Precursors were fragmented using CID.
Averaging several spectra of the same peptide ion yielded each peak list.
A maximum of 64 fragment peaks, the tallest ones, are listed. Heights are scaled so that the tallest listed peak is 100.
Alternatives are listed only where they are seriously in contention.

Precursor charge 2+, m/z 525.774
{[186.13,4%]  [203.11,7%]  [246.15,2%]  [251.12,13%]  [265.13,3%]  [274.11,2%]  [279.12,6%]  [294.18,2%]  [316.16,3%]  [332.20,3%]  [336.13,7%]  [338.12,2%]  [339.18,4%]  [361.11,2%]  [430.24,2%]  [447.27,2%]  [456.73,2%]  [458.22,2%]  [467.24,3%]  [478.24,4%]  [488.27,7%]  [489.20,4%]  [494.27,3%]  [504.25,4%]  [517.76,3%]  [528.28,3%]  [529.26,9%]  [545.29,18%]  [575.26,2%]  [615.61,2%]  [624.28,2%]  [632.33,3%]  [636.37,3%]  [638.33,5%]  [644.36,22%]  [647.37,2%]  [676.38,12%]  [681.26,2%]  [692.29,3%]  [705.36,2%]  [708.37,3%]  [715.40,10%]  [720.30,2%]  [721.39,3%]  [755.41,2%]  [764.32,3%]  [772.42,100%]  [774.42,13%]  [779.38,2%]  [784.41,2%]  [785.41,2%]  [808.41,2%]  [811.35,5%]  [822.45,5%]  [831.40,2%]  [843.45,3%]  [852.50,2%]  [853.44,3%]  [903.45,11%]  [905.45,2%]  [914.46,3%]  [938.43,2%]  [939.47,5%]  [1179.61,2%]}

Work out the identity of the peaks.
y2 +AR = 246.15 | y4 +EL = 488.27 | y5 +G = 545.29 | y6 +V = 644.36 | y7 +A = 715.40 | y8 +G = 772.42 | y9 +M = 903.45 | b3 +FMG = 336.13 | b7 = 692.29 | y5-17 = 528.28 | a2 = 251.12

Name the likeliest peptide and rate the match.
1) FMGAVGELAR (secure)

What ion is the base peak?
The ion observed at m/z 772.42 is y8. It represents the last 8 residues (GAVGELAR), charge 1+.

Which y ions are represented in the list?
y2, y4, y5, y6, y7, y8 and y9.

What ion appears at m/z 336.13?
The peak at m/z 336.13 is b3: the first 3 residues (FMG), charge 1+.